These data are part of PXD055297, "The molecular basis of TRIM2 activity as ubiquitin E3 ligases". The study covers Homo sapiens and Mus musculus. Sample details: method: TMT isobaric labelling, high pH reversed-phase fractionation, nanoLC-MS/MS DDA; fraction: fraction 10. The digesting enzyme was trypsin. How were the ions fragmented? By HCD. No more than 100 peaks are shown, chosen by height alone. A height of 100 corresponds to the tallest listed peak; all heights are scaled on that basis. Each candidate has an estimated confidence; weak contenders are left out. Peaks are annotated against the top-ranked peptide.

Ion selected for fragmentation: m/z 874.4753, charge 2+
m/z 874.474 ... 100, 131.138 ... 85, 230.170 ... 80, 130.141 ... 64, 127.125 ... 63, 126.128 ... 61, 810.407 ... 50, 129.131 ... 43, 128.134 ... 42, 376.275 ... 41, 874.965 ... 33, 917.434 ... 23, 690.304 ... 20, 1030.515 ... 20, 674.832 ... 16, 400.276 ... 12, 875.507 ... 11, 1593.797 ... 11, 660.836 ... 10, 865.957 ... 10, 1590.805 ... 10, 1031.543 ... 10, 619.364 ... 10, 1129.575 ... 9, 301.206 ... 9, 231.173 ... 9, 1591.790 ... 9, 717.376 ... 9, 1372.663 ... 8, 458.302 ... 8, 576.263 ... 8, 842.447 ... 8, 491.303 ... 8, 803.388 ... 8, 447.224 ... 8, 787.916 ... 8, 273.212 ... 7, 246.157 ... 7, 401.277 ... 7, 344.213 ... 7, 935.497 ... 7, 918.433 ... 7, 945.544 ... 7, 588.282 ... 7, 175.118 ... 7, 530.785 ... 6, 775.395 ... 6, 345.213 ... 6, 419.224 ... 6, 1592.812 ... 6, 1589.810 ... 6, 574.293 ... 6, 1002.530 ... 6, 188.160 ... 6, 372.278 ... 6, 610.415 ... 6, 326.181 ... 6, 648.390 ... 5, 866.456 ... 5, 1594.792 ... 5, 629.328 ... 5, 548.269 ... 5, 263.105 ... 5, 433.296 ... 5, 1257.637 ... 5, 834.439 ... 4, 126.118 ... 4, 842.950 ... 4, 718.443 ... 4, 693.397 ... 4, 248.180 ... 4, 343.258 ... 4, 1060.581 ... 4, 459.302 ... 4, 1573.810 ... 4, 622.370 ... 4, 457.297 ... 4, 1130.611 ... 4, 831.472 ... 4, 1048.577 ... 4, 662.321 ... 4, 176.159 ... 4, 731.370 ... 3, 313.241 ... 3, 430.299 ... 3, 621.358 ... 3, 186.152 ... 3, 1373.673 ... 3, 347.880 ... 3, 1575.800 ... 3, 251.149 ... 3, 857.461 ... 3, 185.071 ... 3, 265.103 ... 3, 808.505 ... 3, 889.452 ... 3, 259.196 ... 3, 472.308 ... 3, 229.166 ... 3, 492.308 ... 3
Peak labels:
  376.275 y1
  491.303 y2
  619.364 y3
  718.443 y4
  945.544 y6
  731.370 y10^2
  447.224 b2
  576.263 b3
  690.304 b4
  803.388 b5
  917.434 b6
  1030.515 b7
  1129.575 b8
  1257.637 b9
  1372.663 b10
  259.196 a1
  419.224 a2
  548.269 a3
  775.395 a5
  865.957 precursor-17^2
  874.474 precursor^2
  230.170 whole tag
  126.118 reporter
  126.128 reporter
  127.125 reporter
  128.134 reporter
  129.131 reporter
  130.141 reporter
  131.138 reporter
  231.173 whole tag 13C
  492.308 y2 13C
  866.456 precursor-17^2 13C
  918.433 b6 13C
  1373.673 b10 13C
Best hit: [TMT6plex]-GC[Carbamidomethyl]ENLNLVQDK[TMT6plex], probability 75%; alternatively [TMT6plex]-GC[Carbamidomethyl]ENLNIVQDK[TMT6plex], probability 25%